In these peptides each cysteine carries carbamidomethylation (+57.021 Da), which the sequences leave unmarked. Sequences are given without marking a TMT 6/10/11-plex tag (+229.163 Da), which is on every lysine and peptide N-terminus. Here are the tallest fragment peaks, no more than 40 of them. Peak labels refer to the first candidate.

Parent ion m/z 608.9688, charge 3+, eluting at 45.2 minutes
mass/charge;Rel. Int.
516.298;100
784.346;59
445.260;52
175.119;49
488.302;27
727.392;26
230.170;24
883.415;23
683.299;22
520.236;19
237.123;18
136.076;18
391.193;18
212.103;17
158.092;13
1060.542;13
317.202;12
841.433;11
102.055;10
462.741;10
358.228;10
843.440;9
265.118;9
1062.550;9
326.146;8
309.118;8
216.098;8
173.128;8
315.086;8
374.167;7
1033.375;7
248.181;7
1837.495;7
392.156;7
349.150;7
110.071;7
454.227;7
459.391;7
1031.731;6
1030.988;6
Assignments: Imm-E at 102.055, Imm-Y at 136.076, y1-NH3 at 158.092, y1 at 175.119, int PN at 212.103, int NT at 216.098, cleaved tag at 230.170, int TY-CO at 237.123, int TY at 265.118, b1 at 317.202, int PNN at 326.146, y3-NH3 at 374.167, y3 at 391.193, b2 at 445.260, a3 at 488.302, b3 at 516.298, y4 at 520.236, y5 at 683.299, b5 at 727.392, y6 at 784.346, b6 at 841.433, y7 at 883.415
What it could be: {"SQAPNNTVTYESER": "very strong"}
Modifications: only the fixed ones | Chemical formula: C73[13C]4H122N21[15N]O29 | Intensity explained: 80% | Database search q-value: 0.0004 | Measured neutral mass: 1823.885 Da

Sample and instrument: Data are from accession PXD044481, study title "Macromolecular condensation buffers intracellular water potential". The sample comes from Mus musculus. Recorded for this sample: material: primary lung fibroblasts; tmt channels: control, hypoosmotic, hyperosmotic, low temperature, high temperature (duplicates) mixed in one run. Protease used: trypsin. Setup: Q Exactive, HCD.